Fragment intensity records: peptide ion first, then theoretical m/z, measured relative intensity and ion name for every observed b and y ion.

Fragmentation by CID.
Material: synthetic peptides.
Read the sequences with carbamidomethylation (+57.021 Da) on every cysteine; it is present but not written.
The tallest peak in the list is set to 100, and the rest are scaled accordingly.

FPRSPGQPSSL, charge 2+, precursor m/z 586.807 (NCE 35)
219.134 : 4 <y2>, 245.128 : 1 <b2>, 293.161 : 1 <b5++>, 306.166 : 1 <y3>, 401.230 : 3 <b3>,
403.219 : 64 <y4>, 434.227 : 3 <b8++>, 477.743 : 14 <b9++>, 488.262 : 6 <b4>, 513.272 : 10 <y10++>,
521.259 : 25 <b10++>, 531.277 : 1 <y5>, 642.336 : 3 <b6>, 685.352 : 6 <y7>, 770.394 : 100 <b7>,
772.384 : 5 <y8>, 867.447 : 1 <b8>, 928.485 : 2 <y9>, 954.479 : 4 <b9>, 1025.537 : 1 <y10>,
1041.511 : 1 <b10>

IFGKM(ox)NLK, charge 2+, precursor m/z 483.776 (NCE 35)
147.113 : 2 <y1>, 260.197 : 1 <y2>, 261.141 : 16 <y4++>, 261.160 : 16 <b2>, 297.159 : 1 <b5++>,
318.181 : 2 <b3>, 325.189 : 1 <y5++>, 353.699 : 21 <y6++>, 354.181 : 21 <b6++>, 374.240 : 2 <y3>,
427.234 : 84 <y7++>, 446.276 : 1 <b4>, 521.275 : 10 <y4>, 593.312 : 1 <b5>, 649.370 : 4 <y5>,
706.392 : 100 <y6>, 707.354 : 32 <b6>, 820.439 : 9 <b7>, 853.460 : 9 <y7>

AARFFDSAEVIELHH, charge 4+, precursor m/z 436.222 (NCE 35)
136.078 : 1 <y3+++>, 143.081 : 3 <b2>, 147.071 : 1 <y2++>, 150.095 : 1 <b3++>, 156.077 : 12 <y1>,
179.092 : 1 <y4+++>, 203.614 : 5 <y3++>, 223.629 : 2 <b4++>, 268.135 : 6 <y4++>, 293.136 : 7 <y2>,
297.163 : 24 <b5++>, 299.183 : 8 <b3>, 316.503 : 7 <y8+++>, 324.677 : 33 <y5++>, 345.514 : 24 <y9+++>,
354.677 : 64 <b6++>, 374.211 : 23 <y6++>, 383.856 : 8 <y10+++>, 398.193 : 30 <b7++>, 406.220 : 36 <y3>,
438.732 : 1 <y7++>, 446.251 : 7 <b4>, 474.251 : 30 <y8++>, 498.233 : 25 <b9++>, 517.767 : 81 <y9++>,
533.935 : 94 <y13+++>, 535.262 : 82 <y4>, 547.767 : 36 <b10++>, 557.614 : 22 <y14+++>, 575.280 : 100 <y10++>,
593.319 : 11 <b5>, 604.309 : 6 <b11++>, 648.346 : 30 <y5>, 708.346 : 11 <b6>, 722.349 : 2 <y12++>,
725.372 : 1 <b13++>, 747.415 : 8 <y6>, 795.378 : 4 <b7>, 800.399 : 1 <y13++>, 866.416 : 2 <b8>,
876.457 : 2 <y7>, 947.495 : 1 <y8>, 995.458 : 11 <b9>, 1094.526 : 2 <b10>